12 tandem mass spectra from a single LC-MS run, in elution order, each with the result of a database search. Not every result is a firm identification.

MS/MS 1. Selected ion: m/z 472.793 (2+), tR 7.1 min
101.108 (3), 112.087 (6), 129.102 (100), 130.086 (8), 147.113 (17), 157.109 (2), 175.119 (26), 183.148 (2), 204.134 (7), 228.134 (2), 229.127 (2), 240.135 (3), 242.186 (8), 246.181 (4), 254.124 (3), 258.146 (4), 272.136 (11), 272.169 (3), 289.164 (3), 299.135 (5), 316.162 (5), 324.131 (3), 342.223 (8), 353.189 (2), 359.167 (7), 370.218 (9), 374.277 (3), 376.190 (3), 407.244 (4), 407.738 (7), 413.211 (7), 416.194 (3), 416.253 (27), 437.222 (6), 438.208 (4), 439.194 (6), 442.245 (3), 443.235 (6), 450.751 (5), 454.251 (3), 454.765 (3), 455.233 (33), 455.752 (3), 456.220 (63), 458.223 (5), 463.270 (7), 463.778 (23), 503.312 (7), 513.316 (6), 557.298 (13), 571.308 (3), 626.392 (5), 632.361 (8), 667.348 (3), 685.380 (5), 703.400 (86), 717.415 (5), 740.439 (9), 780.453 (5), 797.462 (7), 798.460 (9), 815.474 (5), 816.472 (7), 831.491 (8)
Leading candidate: LKAEEKVK - confident, 99%
Modified residues: none; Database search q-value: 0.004
Annotation: y1 +K = 147.113 | y2 +V = 246.181 | y3 +K = 374.277 | y4 +E = 503.312 | y5 +E = 632.361 | y6 +A = 703.400 | y7 +K = 831.491 | y7++ = 416.253 | b2 +LK = 242.186 | b5 +AEE = 571.308 | y1-H2O = 129.102 | y1-NH3 = 130.086 | y6-H2O = 685.380 | y7-H2O++ = 407.244 | y7-NH3++ = 407.738 | b7-H2O = 780.453 | internal KAEE = 458.223 | imm(K) = 101.108

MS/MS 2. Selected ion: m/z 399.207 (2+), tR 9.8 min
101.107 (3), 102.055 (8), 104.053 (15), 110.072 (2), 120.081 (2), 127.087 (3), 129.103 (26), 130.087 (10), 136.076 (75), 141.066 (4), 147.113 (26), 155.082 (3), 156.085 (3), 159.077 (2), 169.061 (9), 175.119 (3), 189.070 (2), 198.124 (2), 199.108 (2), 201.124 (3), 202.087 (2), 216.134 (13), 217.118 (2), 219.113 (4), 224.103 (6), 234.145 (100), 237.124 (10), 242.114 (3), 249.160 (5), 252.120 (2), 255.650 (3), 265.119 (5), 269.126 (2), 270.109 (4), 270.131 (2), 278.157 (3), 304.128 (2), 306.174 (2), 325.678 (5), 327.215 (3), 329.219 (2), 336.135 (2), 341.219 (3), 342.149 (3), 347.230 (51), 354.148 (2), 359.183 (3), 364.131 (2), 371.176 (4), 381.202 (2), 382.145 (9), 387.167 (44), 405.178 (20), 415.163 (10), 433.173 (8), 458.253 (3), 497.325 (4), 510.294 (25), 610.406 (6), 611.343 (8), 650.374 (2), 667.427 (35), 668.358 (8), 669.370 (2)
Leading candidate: EGTYISK - confident, 98%
Modified residues: none; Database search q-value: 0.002
Annotation: y1 +K = 147.113 | y2 +S = 234.145 | y3 +I = 347.230 | y4 +Y = 510.294 | y4++ = 255.650 | y5 +T = 611.343 | y5++ = 306.174 | y6 +G = 668.358 | y1-H2O = 129.103 | y1-NH3 = 130.087 | y2-H2O = 216.134 | y2-NH3 = 217.118 | y3-H2O = 329.219 | y6-H2O++ = 325.678 | b2-H2O = 169.061 | b3-H2O = 270.109 | b4-H2O = 433.173 | a1 = 102.055 | a2 = 159.077 | internal IS = 201.124 | internal TY-CO = 237.124 | internal TY = 265.119 | imm(K) = 101.107 | imm(Y) = 136.076
Probable second peptide in the scan: MGIRPPK/2 at m/z 399.74, with b2 = 189.070 | y3 = 341.219 | b4 = 458.253 | y5 = 610.406 | y6 = 667.427

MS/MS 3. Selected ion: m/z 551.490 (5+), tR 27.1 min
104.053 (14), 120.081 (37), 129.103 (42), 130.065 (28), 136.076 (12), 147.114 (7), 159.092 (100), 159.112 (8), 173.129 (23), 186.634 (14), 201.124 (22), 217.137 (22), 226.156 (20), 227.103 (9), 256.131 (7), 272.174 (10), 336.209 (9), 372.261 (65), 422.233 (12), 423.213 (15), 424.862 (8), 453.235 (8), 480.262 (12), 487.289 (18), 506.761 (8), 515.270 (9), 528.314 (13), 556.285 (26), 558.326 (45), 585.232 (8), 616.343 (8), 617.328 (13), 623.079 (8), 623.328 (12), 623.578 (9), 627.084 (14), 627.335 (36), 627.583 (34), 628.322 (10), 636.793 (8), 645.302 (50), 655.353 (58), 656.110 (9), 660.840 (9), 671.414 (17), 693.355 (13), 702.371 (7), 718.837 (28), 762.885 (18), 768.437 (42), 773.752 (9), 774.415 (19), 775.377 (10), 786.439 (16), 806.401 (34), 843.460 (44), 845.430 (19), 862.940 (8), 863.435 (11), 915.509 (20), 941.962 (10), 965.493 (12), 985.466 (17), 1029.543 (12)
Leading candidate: ISSVYKADTIKYEPEWGDLADPKK - fairly confident, 90%
Modified residues: none; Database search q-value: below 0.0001
Annotation: y1 +K = 147.114 | y3 +PK = 372.261 | y3++ = 186.634 | y4 +D = 487.289 | y5 +A = 558.326 | y6 +L = 671.414 | y6++ = 336.209 | y7 +D = 786.439 | y8 +G = 843.460 | y8++ = 422.233 | y9 +W = 1029.543 | y9++ = 515.270 | y11++ +PE = 628.322 | b2 +IS = 201.124 | b9 = 965.493 | b15++ = 862.940 | y1-H2O = 129.103 | y9-NH3++ = 506.761 | a2 = 173.129 | internal PEWGD = 585.232 | imm(Y) = 136.076 | imm(W) = 159.092 | b15++ iso1 = 863.435
Probable second peptide in the scan: NRADVVLFWGSNPMHAHPR/4 at m/z 551.78, with y2 = 272.174 | b5 = 556.285 | y5 = 617.328 | b6 = 655.353 | b7 = 768.437 | b8 = 915.509

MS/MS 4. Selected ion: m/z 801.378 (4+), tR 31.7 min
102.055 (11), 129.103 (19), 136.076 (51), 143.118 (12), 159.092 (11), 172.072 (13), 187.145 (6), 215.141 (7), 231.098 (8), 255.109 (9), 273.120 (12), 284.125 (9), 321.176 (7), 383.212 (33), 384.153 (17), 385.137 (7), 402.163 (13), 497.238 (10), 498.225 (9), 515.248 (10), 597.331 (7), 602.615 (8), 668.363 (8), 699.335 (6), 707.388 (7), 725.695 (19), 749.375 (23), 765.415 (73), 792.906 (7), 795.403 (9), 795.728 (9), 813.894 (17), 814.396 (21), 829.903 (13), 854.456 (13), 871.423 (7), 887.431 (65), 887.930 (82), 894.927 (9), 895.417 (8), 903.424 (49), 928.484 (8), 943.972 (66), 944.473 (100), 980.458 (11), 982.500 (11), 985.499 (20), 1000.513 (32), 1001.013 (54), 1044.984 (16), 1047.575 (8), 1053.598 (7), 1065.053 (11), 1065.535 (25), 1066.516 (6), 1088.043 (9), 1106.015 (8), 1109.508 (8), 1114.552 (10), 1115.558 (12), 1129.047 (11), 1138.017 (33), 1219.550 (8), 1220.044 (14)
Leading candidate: WAEAMREISGRLEEM[Oxidation]PGEEGYPAYLSSK - fairly confident, 90%
Modified residues: oxidation on M15; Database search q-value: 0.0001
Annotation: y3 +SSK = 321.176 | y5 +YL = 597.331 | y6 +A = 668.363 | y7 +P = 765.415 | y7++ = 383.212 | y8 +Y = 928.484 | y9 +G = 985.499 | y10 +E = 1114.552 | y13++ +PGE = 699.335 | b14++ = 829.903 | b15++ +M[Oxidation] = 903.424 | b15+++ = 602.615 | b17++ +PG = 980.458 | b18++ +E = 1044.984 | b19++ +E = 1109.508 | b20++ +G = 1138.017 | b21++ +Y = 1219.550 | y1-H2O = 129.103 | internal PGE = 284.125 | imm(E) = 102.055 | imm(Y) = 136.076 | imm(W) = 159.092 | y10 iso1 = 1115.558 | b21++ iso1 = 1220.044
Probable second peptide in the scan: GNTEIIFEGEEEAKFEFGKAR/3 at m/z 801.06, with b2 = 172.072 | b3 = 273.120 | b4 = 402.163 | b5 = 515.248 | y6 = 707.388 | y7 = 854.456

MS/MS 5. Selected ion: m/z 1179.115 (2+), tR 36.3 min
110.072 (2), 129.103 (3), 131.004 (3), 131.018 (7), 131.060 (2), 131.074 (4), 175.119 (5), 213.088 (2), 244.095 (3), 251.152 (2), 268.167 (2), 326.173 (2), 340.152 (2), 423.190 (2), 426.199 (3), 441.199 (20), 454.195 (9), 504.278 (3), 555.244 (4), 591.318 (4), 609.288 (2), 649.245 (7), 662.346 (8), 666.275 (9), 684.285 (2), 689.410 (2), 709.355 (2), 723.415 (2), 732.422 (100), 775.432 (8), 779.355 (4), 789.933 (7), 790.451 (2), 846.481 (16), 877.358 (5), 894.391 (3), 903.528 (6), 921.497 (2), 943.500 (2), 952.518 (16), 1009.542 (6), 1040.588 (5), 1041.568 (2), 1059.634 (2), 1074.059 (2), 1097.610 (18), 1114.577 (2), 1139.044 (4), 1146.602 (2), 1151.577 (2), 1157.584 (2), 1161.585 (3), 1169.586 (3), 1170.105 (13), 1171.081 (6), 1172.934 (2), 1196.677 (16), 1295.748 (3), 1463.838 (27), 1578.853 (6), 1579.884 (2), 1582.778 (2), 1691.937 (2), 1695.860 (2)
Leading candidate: [Gln->pyro-Glu]-QVENPDLDPAVVGHKIASSLER - confident, 99%
Modified residues: cyclisation to pyroglutamate on the N-terminus; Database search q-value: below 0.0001
Annotation: y1 +R = 175.119 | y4 +SLE = 504.278 | y5 +S = 591.318 | y6 +A = 662.346 | y7 +I = 775.432 | y8 +K = 903.528 | y9 +H = 1040.588 | y10 +G = 1097.610 | y11 +V = 1196.677 | y12 +V = 1295.748 | y14 +PA = 1463.838 | y14++ = 732.422 | y15 +D = 1578.853 | y15++ = 789.933 | y16 +L = 1691.937 | y16++ = 846.481 | y18++ +PD = 952.518 | y19++ +N = 1009.542 | y20++ +E = 1074.059 | b3 +[Gln->pyro-Glu]-QVE = 340.152 | b4 +N = 454.195 | b6 +PD = 666.275 | b7 +L = 779.355 | b8 +D = 894.391 | b15 = 1582.778 | b16 +I = 1695.860 | y14-H2O++ = 723.415 | y18-H2O++ = 943.500 | y21-H2O++ = 1114.577 | b6-NH3 = 649.245 | b8-NH3 = 877.358 | a4 = 426.199 | p-H2O++ = 1170.105 | internal PD = 213.088 | internal EN = 244.095 | internal PAV = 268.167 | internal PDL = 326.173 | internal PDLD = 441.199 | internal PDLDPA = 609.288 | imm(H) = 110.072

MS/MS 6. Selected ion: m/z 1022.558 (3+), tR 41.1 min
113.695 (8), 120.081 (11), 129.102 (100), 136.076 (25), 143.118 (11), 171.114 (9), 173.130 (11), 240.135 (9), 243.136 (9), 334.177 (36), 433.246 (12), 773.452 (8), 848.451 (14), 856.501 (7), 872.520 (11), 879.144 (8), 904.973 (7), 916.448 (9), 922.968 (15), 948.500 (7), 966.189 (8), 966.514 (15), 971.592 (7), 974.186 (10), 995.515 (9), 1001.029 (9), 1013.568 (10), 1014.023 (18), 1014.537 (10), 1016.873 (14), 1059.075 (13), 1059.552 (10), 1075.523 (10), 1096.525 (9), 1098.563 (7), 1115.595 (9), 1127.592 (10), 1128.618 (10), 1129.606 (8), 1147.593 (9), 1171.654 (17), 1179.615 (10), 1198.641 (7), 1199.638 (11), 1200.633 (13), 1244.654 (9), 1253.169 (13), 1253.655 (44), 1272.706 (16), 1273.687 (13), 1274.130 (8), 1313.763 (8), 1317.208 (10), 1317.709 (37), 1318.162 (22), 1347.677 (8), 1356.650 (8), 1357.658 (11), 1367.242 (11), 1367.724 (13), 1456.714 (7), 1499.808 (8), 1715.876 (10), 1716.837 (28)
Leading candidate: AVYVKFEISQELEEKTAEVVANAEKIK - fairly confident, 90%
Modified residues: none; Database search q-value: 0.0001
Annotation: y7 = 773.452 | y8 +V = 872.520 | y9 +V = 971.592 | y12 +TAE = 1272.706 | y21++ = 1179.615 | y22++ +F = 1253.169 | y23++ +K = 1317.208 | b2 +AV = 171.114 | b3 +Y = 334.177 | b4 +V = 433.246 | y1-H2O = 129.102 | y22-NH3++ = 1244.654 | a2 = 143.118 | p-NH3+++ = 1016.873 | imm(F) = 120.081 | imm(Y) = 136.076

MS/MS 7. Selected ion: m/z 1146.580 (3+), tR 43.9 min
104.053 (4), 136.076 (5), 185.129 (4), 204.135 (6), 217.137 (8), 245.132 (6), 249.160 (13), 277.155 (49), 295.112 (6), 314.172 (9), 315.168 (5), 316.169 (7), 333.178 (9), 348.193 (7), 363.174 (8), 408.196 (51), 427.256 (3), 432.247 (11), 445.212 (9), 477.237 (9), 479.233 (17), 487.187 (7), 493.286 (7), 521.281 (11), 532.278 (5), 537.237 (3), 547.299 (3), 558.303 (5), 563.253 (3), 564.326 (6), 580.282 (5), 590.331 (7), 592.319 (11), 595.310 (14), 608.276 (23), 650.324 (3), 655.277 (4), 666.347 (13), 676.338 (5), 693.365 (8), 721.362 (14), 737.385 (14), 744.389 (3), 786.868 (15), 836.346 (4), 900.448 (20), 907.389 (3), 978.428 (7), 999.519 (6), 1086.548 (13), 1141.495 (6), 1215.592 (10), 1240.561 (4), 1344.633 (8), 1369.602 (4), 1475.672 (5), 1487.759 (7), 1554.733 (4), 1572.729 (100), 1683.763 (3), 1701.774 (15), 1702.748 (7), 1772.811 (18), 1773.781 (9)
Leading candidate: YVPLKDSNGATIGMVFVGTPEAQFTQLVNNAR - tentative, 60%; else other - tentative, 40%
Annotation: y13 = 1487.759 | y13++ = 744.389 | b2-H2O = 245.132 | b8-NH3 = 900.448 | b9-NH3++ = 479.233 | b13-NH3++ = 650.324 | imm(M) = 104.053 | imm(Y) = 136.076
Probable second peptide in the scan: LYMIAEPMEESVYAAYVEGK/2 at m/z 1147.04, with y2 = 204.135 | b2 = 277.155 | y3 = 333.178 | b3 = 408.196 | y4 = 432.247 | b4 = 521.281 | b5 = 592.319 | y5 = 595.310 | y6 = 666.347 | b6 = 721.362 | y7 = 737.385 | y9 = 999.519 | y10 = 1086.548 | y11 = 1215.592 | y12 = 1344.633 | y13 = 1475.672 | y14 = 1572.729 | y15 = 1701.774 | y16 = 1772.811

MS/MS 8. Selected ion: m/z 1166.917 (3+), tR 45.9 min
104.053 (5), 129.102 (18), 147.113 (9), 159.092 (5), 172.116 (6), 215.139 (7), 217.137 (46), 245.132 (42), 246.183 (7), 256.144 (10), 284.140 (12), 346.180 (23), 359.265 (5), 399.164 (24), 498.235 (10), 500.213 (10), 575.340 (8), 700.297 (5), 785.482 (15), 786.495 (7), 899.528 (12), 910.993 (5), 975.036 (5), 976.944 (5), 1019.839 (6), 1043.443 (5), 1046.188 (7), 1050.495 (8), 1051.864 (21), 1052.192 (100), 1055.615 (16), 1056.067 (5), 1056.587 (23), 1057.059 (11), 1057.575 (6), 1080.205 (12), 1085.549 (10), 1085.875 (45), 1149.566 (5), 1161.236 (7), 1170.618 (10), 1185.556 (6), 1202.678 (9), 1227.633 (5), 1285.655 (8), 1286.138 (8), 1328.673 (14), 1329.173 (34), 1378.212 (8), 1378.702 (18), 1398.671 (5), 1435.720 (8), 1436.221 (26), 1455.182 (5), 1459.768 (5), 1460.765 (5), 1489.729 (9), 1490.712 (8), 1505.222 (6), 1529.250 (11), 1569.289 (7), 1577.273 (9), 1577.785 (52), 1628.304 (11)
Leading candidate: MITPWDVSDDLDYKKTMEQFGVNPISEIVK - confident, 99%
Modified residues: none; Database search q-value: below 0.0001
Annotation: y1 +K = 147.113 | y2 +V = 246.183 | y3 +I = 359.265 | y5 +SE = 575.340 | y7 +PI = 785.482 | y8 +N = 899.528 | y10 +GV = 1055.615 | y11 +F = 1202.678 | y13 +EQ = 1459.768 | y18++ = 1056.067 | y21++ +DLD = 1227.633 | y23++ +SD = 1328.673 | y24++ +V = 1378.212 | y25++ +D = 1435.720 | y27++ +PW = 1577.273 | b2 +MI = 245.132 | b3 +T = 346.180 | y1-H2O = 129.102 | a2 = 217.137 | p-NH3+++ = 1161.236 | internal PWD = 399.164 | internal PWDV = 498.235 | internal TPWD = 500.213 | internal PWDVSD = 700.297 | imm(M) = 104.053 | imm(W) = 159.092 | y23++ iso1 = 1329.173 | y24++ iso1 = 1378.702 | y25++ iso1 = 1436.221 | y13 iso1 = 1460.765

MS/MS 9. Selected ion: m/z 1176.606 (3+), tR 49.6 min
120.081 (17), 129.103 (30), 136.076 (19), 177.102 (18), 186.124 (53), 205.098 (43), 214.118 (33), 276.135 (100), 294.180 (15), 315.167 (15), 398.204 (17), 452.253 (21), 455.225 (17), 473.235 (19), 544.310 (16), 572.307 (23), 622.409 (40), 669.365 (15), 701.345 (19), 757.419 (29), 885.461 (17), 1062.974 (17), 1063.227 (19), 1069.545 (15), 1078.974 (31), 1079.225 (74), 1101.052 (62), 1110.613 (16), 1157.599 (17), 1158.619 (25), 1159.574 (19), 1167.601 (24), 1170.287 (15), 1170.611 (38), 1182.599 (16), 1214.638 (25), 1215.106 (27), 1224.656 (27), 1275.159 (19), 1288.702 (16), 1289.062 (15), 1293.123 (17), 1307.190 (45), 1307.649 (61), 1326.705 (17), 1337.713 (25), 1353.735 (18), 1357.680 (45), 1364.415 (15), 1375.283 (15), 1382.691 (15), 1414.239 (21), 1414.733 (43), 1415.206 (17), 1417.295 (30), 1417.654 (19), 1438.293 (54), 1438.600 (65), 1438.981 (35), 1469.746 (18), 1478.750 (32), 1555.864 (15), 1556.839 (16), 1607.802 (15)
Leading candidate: NVTTGVELTGQNLPDFMMEILNNGGLM[Oxidation]PHLKK - fairly confident, 90%
Modified residues: oxidation on M27; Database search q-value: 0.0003
Annotation: y5 = 622.409 | y10 = 1110.613 | y11 +N = 1224.656 | y12 +L = 1337.713 | y12++ = 669.365 | y19++ = 1101.052 | y20++ +L = 1157.599 | y24++ = 1357.680 | y25++ +L = 1414.239 | y26++ +E = 1478.750 | b2 +NV = 214.118 | b3 +T = 315.167 | b5 +TG = 473.235 | b6 +V = 572.307 | b7 +E = 701.345 | y1-H2O = 129.103 | y26-H2O++ = 1469.746 | b4-H2O = 398.204 | b5-H2O = 455.225 | a2 = 186.124 | a6 = 544.310 | p-H2O+++ = 1170.611 | imm(F) = 120.081 | y25++ iso1 = 1414.733

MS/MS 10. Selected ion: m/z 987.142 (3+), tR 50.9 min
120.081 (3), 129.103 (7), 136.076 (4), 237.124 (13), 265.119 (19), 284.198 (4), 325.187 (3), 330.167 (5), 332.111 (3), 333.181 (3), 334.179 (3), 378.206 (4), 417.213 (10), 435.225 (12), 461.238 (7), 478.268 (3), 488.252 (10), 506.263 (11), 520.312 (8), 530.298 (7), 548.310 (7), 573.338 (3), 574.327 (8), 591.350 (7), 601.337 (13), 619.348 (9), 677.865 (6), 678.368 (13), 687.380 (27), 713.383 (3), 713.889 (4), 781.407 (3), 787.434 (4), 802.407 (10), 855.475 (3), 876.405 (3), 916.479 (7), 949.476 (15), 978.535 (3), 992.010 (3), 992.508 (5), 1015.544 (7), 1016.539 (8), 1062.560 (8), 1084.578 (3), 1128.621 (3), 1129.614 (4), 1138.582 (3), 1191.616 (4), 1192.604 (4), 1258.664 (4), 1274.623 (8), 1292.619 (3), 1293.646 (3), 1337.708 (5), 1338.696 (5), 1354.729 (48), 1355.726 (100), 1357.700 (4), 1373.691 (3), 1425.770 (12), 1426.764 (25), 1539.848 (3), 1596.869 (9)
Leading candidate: ESDLEEFSKNILM[Oxidation]DTELFDPATSGVR - tentative, 45%; else ESDLEEFSKNLLM[Oxidation]DTELFDPATSGVR - tentative, 45%
The sequence fits with Ile and with Leu.
Annotation for the first candidate: y7 = 687.380 | y8 +D = 802.407 | y9 +F = 949.476 | y10 +L = 1062.560 | b3 +ESD = 332.111 | imm(F) = 120.081
Probable second peptide in the scan: TLDISAVSNAQAIADEVEK/2 at m/z 987.50, with b3 = 330.167 | y12 = 1274.623 | b14 = 1355.726 | y13 = 1373.691

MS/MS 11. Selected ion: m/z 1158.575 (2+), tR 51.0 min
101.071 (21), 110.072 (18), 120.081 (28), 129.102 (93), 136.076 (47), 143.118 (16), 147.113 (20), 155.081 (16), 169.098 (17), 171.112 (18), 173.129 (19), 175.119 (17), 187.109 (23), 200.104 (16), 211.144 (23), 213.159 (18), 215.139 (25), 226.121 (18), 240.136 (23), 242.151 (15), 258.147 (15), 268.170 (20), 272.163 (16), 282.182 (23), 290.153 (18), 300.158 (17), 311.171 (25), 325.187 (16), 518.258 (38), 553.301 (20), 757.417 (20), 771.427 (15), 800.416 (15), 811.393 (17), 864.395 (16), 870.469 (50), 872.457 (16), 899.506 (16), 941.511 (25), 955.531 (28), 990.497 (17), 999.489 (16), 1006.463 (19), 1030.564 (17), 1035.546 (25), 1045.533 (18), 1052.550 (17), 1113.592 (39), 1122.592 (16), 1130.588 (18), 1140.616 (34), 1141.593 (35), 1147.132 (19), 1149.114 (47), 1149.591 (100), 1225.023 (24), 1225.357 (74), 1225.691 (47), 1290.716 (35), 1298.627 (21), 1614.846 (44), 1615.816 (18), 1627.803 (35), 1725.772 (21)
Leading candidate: unidentified

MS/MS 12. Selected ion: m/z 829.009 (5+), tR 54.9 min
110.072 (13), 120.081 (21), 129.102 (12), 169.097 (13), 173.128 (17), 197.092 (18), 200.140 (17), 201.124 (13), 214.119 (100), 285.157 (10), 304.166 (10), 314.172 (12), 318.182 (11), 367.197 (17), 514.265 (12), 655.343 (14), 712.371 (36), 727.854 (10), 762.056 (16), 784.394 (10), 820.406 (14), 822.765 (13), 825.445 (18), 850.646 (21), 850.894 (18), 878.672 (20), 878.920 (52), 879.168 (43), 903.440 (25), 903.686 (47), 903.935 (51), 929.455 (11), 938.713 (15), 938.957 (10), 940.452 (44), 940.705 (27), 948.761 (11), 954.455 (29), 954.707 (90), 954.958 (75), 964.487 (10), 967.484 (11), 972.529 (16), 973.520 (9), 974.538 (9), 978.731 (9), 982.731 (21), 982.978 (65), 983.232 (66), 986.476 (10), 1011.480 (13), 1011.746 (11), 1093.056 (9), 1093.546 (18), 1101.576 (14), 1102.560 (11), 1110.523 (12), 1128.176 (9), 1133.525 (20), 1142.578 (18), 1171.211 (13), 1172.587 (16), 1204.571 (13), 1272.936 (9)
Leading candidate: VNLGFVIAEFNRDLTFMMEKM[Oxidation]AEEHAEFLGANVSHK - doubtful, 35%; else VNLGFVIAEFNRDLTFM[Oxidation]MEKMAEEHAEFLGANVSHK - doubtful, 30%; else VNLGFVIAEFNRDLTFMM[Oxidation]EKMAEEHAEFLGANVSHK - doubtful, 30%
The site of the modification is ambiguous.
Annotation for the first candidate: y6 = 655.343 | y7 +G = 712.371 | y8 +L = 825.445 | y9 +F = 972.529 | y10 +E = 1101.576 | y11 +A = 1172.587 | y14++ +EEH = 784.394 | y29+++ = 1133.525 | y30+++ +I = 1171.211 | b2 +VN = 214.119 | y1-H2O = 129.102 | b2-NH3 = 197.092 | b4-NH3 = 367.197 | b5-NH3 = 514.265 | internal NLG = 285.157 | internal GFV = 304.166 | internal IAE = 314.172 | internal LGF = 318.182 | imm(H) = 110.072 | imm(F) = 120.081

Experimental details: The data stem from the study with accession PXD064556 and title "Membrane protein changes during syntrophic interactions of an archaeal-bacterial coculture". Species in the dataset: Nitratidesulfovibrio vulgaris str. Hildenborough and Methanococcus maripaludis S2. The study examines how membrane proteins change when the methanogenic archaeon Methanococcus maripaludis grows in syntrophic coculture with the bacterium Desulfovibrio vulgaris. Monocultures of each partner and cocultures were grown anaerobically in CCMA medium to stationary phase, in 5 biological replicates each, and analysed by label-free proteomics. Sample conditions: treatment: monoculture; material: whole cells; medium: CCMA medium, anaerobic, 37 °C; time: stationary phase. Digestion enzyme: trypsin. Precursors were fragmented using HCD; instrument: Orbitrap Exploris 480.